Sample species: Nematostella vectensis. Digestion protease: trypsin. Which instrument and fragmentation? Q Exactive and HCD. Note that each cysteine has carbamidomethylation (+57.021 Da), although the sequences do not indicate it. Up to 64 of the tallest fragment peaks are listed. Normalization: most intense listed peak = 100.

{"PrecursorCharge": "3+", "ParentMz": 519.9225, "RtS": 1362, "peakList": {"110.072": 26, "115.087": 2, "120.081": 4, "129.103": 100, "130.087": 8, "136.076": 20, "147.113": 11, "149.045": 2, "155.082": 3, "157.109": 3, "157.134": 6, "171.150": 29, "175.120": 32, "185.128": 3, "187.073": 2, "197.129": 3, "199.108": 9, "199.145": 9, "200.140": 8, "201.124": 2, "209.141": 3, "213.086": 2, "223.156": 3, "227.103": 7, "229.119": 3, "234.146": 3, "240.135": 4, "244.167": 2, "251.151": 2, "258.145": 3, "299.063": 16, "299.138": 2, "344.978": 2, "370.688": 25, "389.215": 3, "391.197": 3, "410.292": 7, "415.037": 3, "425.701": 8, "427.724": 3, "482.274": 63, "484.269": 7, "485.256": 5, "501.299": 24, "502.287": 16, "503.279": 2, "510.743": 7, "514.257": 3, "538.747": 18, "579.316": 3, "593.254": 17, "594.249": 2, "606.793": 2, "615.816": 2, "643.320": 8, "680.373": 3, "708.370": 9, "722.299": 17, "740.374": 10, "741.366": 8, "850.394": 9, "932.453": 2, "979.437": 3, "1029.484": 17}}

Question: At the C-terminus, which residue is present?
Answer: Arginine, written R.

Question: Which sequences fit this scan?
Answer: RLPDPEKESDSER
Match confidence: 90%

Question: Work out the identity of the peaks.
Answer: 157.109 -> y1-18; 175.120 -> y1; 391.197 -> y3; 425.701 -> y7(2+); 482.274 -> b4; 538.747 -> y9(2+); 593.254 -> y5; 680.373 -> a6; 708.370 -> b6; 722.299 -> y6; 850.394 -> y7; 979.437 -> y8

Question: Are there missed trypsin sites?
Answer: The sequence shows 2: after R1 and K7.

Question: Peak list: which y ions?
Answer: y1, y3, y5, y6, y7, y8 and y9.

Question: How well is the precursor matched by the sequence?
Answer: The mass error is +1.7 ppm, as the calculated m/z is 519.9216.